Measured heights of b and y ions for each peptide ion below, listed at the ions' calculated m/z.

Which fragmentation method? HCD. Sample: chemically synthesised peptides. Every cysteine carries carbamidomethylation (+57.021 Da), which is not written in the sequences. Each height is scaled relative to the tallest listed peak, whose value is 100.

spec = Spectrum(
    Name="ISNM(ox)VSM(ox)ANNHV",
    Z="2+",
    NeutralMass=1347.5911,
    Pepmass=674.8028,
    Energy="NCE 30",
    mz=[788.336, 887.404, 462.202, 574.745, 554.268, 701.304, 315.166, 517.723, 483.231, 618.261, 255.145, 1034.439, 561.270, 201.123, 1235.514, 369.188, 1148.482, 616.263, 394.671],
    abundance=[100, 41, 27, 23, 21, 17, 17, 14, 14, 13, 12, 11, 9, 9, 8, 7, 7, 4, 1],
    assignment=["y7", "y8", "b4", "y10++", "y5", "y6", "b3", "y9++", "y4", "y11++", "y2", "y9", "b5", "b2", "y11", "y3", "y10", "b11++", "y7++"]
)

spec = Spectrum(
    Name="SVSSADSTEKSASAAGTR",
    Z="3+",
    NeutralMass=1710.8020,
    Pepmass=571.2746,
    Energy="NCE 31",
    mz=[763.358, 187.108, 720.363, 719.842, 676.326, 640.807, 562.294, 583.294, 848.458, 633.331, 404.225, 977.501, 274.140, 333.188, 475.262, 539.778],
    abundance=[100, 16, 15, 12, 7, 7, 6, 5, 3, 2, 2, 2, 2, 2, 1, 1],
    assignment=["y16++", "b2", "y8", "y15++", "y14++", "y13++", "y6", "y12++", "y9", "y7", "y4", "y10", "b3", "y3", "y5", "y11++"]
)

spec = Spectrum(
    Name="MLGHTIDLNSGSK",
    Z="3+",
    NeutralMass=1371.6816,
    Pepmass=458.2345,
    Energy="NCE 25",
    mz=[621.328, 564.786, 720.352, 536.275, 492.241, 934.484, 378.198, 605.325, 245.132, 833.436, 768.371, 384.689, 540.260, 291.166, 147.113, 234.145, 439.212, 881.455, 270.634, 653.344, 246.624, 498.253, 417.222],
    abundance=[100, 59, 26, 17, 16, 12, 11, 10, 10, 10, 8, 5, 5, 5, 4, 2, 2, 2, 2, 2, 2, 1, 1],
    assignment=["y12++", "y11++", "y7", "y10++", "y5", "y9", "y4", "y6", "b2", "y8", "b7", "b7++", "b5", "y3", "y1", "y2", "b4", "b8", "b5++", "b6", "y5++", "b9++", "y8++"]
)

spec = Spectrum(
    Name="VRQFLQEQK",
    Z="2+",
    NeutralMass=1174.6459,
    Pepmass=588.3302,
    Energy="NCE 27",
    mz=[901.489, 275.171, 644.388, 772.446, 1029.548, 451.248, 404.214, 531.304, 532.273, 256.177, 386.727, 920.484, 384.235, 538.796, 792.425, 322.698],
    abundance=[100, 71, 59, 58, 47, 24, 20, 20, 19, 17, 13, 12, 8, 7, 5, 3],
    assignment=["b7", "y2", "b5", "b6", "b8", "b7++", "y3", "b4", "y4", "b2", "b6++", "y7", "b3", "y8++", "y6", "b5++"]
)

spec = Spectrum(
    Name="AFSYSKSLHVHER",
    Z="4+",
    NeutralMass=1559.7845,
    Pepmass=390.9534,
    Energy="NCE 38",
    mz=[441.220, 540.289, 677.348, 877.464, 175.119, 339.178, 790.432, 304.162, 546.799, 439.236, 221.114, 503.283, 1092.591, 395.720, 1005.559, 219.113, 270.648, 364.868, 628.331, 629.322, 671.847],
    abundance=[100, 89, 80, 78, 71, 36, 31, 30, 23, 21, 19, 16, 10, 8, 8, 7, 5, 3, 2, 2, 2],
    assignment=["y3", "y4", "y5", "y7", "y1", "y5++", "y6", "y2", "y9++", "y7++", "y3++", "y8++", "y9", "y6++", "y8", "b2", "y4++", "y9+++", "y10++", "b11++", "y11++"]
)

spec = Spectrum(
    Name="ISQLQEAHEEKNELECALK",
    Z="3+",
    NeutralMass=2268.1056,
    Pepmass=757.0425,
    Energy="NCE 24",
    mz=[970.973, 914.431, 1078.518, 1035.002, 850.401, 329.182, 201.123, 785.880, 750.362, 442.266, 976.477, 1005.465, 1036.506, 147.113, 733.391, 1062.007, 617.311, 704.347, 491.265, 768.868, 552.790, 862.434, 620.307, 681.832, 647.325, 1165.548, 770.404, 570.325, 825.410, 889.931, 699.367, 260.197],
    abundance=[100, 97, 91, 51, 42, 33, 29, 28, 25, 18, 17, 15, 15, 14, 14, 13, 13, 12, 12, 12, 11, 11, 10, 10, 9, 8, 7, 6, 6, 5, 5, 4],
    assignment=["y16++", "y15++", "y18++", "y17++", "y14++", "b3", "b2", "y13++", "y12++", "b4", "y8", "b17++", "b9", "y1", "y6", "b18++", "y10++", "b12++", "y4", "b13++", "y9++", "y7", "y5", "y11++", "b11++", "b10", "b7", "b5", "b14++", "b15++", "b6", "y2"]
)

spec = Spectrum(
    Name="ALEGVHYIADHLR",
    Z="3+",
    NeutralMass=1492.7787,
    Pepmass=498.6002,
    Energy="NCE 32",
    mz=[655.336, 512.770, 887.473, 425.262, 724.410, 590.815, 611.326, 185.128, 711.878, 175.119, 540.289, 1024.532, 288.203, 562.304, 213.135, 444.240, 770.383, 607.320, 314.171, 306.167, 362.709, 270.648, 660.341, 371.193, 883.467, 385.695, 470.261],
    abundance=[100, 72, 54, 52, 50, 50, 44, 43, 21, 14, 13, 10, 6, 6, 4, 4, 3, 2, 2, 2, 2, 1, 1, 1, 1, 1, 1],
    assignment=["y11++", "y8++", "y7", "y3", "y6", "y10++", "y5", "b2", "y12++", "y1", "y4", "y8", "y2", "y9++", "y3++", "y7++", "b7", "b6", "b3", "y5++", "y6++", "y4++", "b12++", "b4", "b8", "b7++", "b5"]
)

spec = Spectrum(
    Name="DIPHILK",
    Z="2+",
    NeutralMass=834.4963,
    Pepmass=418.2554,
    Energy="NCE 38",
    mz=[607.393, 510.340, 147.113, 373.281, 304.200, 260.197, 255.674, 229.118, 463.230],
    abundance=[100, 79, 74, 70, 54, 37, 27, 16, 11],
    assignment=["y5", "y4", "y1", "y3", "y5++", "y2", "y4++", "b2", "b4"]
)

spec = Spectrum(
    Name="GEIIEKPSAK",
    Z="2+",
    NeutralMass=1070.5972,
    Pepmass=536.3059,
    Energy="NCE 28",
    mz=[443.274, 772.456, 659.372, 300.155, 187.071, 402.235, 530.330, 386.732, 885.540, 413.239, 147.113, 542.282, 507.795, 925.499, 384.219, 218.150, 305.182, 854.462, 670.377, 330.190, 767.430],
    abundance=[100, 95, 87, 64, 40, 35, 33, 28, 27, 11, 11, 8, 6, 6, 5, 3, 2, 2, 1, 1, 1],
    assignment=["y8++", "y7", "y6", "b3", "b2", "y4", "y5", "y7++", "y8", "b4", "y1", "b5", "y9++", "b9", "b7++", "y2", "y3", "b8", "b6", "y6++", "b7"]
)

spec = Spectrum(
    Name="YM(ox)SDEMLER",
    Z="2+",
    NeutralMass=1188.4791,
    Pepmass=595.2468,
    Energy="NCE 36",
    mz=[879.388, 677.329, 175.119, 548.286, 792.356, 417.246, 311.106, 304.162, 1026.423, 398.138],
    abundance=[100, 37, 22, 21, 20, 11, 9, 8, 8, 1],
    assignment=["y7", "y5", "y1", "y4", "y6", "y3", "b2", "y2", "y8", "b3"]
)

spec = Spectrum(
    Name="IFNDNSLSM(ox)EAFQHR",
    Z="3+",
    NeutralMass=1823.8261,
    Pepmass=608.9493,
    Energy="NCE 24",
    mz=[782.844, 856.378, 261.160, 725.823, 668.309, 587.305, 175.119, 611.288, 511.230, 1021.452, 567.772, 658.342, 787.385, 312.178, 440.236, 375.203, 467.714, 329.675],
    abundance=[100, 45, 20, 16, 15, 7, 6, 6, 6, 6, 5, 5, 4, 4, 3, 2, 2, 2],
    assignment=["y13++", "y14++", "b2", "y12++", "y11++", "y4", "y1", "y10++", "y8++", "y8", "y9++", "y5", "y6", "y2", "y3", "b3", "y7++", "y5++"]
)

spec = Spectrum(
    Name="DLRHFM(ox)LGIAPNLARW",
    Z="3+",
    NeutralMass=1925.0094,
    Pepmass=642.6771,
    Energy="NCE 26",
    mz=[756.415, 493.747, 205.097, 585.808, 550.289, 827.452, 378.711, 408.695, 634.334, 997.558, 414.230, 229.118, 465.237, 940.536, 1170.609, 659.362, 986.488],
    abundance=[100, 74, 72, 63, 53, 40, 39, 25, 20, 17, 15, 15, 15, 14, 12, 12, 11],
    assignment=["y6", "b8++", "y1", "b10++", "b9++", "y7", "y6++", "b6++", "b11++", "y9", "y7++", "b2", "b7++", "y8", "b10", "y5", "b8"]
)